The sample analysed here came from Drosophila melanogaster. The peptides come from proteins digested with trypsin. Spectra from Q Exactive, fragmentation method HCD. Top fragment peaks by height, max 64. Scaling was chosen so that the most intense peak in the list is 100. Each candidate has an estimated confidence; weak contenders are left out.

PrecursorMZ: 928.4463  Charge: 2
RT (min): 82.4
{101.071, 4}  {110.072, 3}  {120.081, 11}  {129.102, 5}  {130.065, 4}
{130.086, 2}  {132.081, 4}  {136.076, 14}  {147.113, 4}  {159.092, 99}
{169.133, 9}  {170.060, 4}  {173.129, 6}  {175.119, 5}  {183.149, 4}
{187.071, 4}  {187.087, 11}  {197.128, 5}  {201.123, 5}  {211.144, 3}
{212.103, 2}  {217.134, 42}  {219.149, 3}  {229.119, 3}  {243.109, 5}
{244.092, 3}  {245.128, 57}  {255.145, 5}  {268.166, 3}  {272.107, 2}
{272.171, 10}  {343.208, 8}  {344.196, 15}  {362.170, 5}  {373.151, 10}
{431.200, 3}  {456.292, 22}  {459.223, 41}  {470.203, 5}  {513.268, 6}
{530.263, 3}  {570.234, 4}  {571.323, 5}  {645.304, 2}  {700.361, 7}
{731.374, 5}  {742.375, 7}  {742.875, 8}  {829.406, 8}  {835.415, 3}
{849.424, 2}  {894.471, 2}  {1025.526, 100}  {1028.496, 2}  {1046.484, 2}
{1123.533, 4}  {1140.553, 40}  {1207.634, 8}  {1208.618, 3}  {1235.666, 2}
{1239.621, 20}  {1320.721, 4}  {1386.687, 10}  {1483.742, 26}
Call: DAWPFVDPVEEDIAPR [confident]
Molecular formula: C85H122N20O27; Matched intensity: 82%; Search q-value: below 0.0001; Species: Drosophila melanogaster
Peak annotations: y1 (175.12), y2 (272.17), y3 (343.21), y4 (456.29), y5 (571.32), y6 (700.36), y7 (829.41), y9 (1025.53), y9^2 (513.27), y10 (1140.55), y11 (1239.62), y12 (1386.69), y13 (1483.74), y13^2 (742.38), y14^2 (835.42), b2 (187.07), b3 (373.15), b4 (470.20), y2-NH3 (255.15), y10-NH3 (1123.53), int. PV-CO (169.13), int. PV (197.13), int. VE-CO (201.12), int. PF-CO (217.13), int. VE (229.12), int. PF (245.13), int. PFV (344.20), int. FVD (362.17), int. PFVD (459.22), imm F (120.08), imm W (159.09), y13^2 M+1 (742.88)